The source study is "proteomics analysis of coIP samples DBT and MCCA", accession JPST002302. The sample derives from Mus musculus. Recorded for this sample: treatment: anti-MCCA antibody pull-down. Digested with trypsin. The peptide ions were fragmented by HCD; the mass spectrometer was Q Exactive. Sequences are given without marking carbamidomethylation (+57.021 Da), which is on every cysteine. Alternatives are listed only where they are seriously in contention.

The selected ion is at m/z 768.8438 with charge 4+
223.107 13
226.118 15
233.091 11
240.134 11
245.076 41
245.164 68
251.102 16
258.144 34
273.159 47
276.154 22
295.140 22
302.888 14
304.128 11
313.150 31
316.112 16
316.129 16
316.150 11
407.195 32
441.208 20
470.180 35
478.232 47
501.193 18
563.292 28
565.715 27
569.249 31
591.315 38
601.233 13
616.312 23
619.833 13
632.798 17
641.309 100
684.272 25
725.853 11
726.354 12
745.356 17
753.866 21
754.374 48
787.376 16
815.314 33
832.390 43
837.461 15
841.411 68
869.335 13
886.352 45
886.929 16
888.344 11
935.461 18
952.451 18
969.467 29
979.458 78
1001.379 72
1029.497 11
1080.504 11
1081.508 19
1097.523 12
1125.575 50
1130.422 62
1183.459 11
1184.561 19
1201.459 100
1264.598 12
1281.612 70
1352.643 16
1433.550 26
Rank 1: NSMHVDMADEAYSIGPAPSQQSYLAMEK with an M+2 precursor, probability 99%
Chemical formula: C130H200N34O46S3 | Explained intensity: 72% | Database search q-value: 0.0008 | Order not fixed by the main ion series: N1-H4, Y12-I14, G15-P16, E27-K28
Fragment assignments: {"y2": 276.15, "y3": 407.20, "y4": 478.23, "y5": 591.32, "y6": 754.37, "y7": 841.41, "y8": 969.47, "y9": 1097.52, "y10": 1184.56, "y11": 1281.61, "y11 2+": 641.31, "y12": 1352.64, "y14 2+": 753.87, "y17 2+": 935.46, "b4": 470.18, "b5": 569.25, "b6": 684.27, "b7": 815.31, "b8": 886.35, "b9": 1001.38, "b9 2+": 501.19, "b10": 1130.42, "b10 2+": 565.72, "b11": 1201.46, "b11 2+": 601.23, "y2-H2O": 258.14, "y8-NH3": 952.45, "y9-NH3": 1080.50, "y11-NH3 2+": 632.80, "y14-NH3 2+": 745.36, "b11-H2O": 1183.46, "b13-H2O": 1433.55, "int(YS-CO)": 223.11, "int(GPA)": 226.12, "int(YS-H2O)": 233.09, "int(DE)": 245.08, "int(YS)": 251.10, "int(PSQ-H2O)": 295.14, "int(PSQ)": 313.15, "int(ADE)": 316.11, "int(PSQQ)": 441.21, "y9-NH3 isotope": 1081.51}